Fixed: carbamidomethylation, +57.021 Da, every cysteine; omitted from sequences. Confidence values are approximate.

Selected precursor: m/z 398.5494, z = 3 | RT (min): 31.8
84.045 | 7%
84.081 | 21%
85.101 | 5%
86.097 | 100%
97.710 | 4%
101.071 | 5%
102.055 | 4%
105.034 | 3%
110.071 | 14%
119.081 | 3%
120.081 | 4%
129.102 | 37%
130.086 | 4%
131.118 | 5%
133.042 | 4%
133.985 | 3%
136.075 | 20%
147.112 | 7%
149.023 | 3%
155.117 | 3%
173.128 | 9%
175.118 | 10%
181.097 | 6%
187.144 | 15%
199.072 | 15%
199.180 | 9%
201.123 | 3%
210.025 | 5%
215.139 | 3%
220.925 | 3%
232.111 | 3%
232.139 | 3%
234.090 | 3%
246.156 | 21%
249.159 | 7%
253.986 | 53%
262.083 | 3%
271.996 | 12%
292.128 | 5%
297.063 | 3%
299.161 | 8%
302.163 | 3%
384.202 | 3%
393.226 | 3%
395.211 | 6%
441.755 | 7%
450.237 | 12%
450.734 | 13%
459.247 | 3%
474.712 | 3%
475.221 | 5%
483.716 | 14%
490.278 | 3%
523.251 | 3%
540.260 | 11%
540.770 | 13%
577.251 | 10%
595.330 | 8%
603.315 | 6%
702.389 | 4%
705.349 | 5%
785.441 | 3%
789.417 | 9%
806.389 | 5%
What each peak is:
Imm-L/I 86.097
Imm-K-NH3 84.081
Imm-Y 136.075
y8-NH3²⁺ 450.734
y9²⁺ 540.770
y8-H2O²⁺ 450.237
y1 175.118
y7 789.417
Imm-E-H2O 84.045
a2 249.159
y3²⁺ 181.097
y5 603.315
y7²⁺ 395.211
y4 475.221
Imm-Q 101.071
Imm-E 102.055
y6 702.389
y2 232.139
y8²⁺ 459.247
y5²⁺ 302.163
Interpretation: IYQSVKNEGR
Chance of being right: 99%
Mods: none | Calculated mass: 1192.6200 Da | Mass error: +5.3 ppm | Cleavages seen: 9 of 9 | Observed mass: 1192.626 Da | Stretches of unproven order: none

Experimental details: Species listed for the study: Homo sapiens and Mus musculus. The protease here was trypsin. Instrument for these spectra: Q Exactive.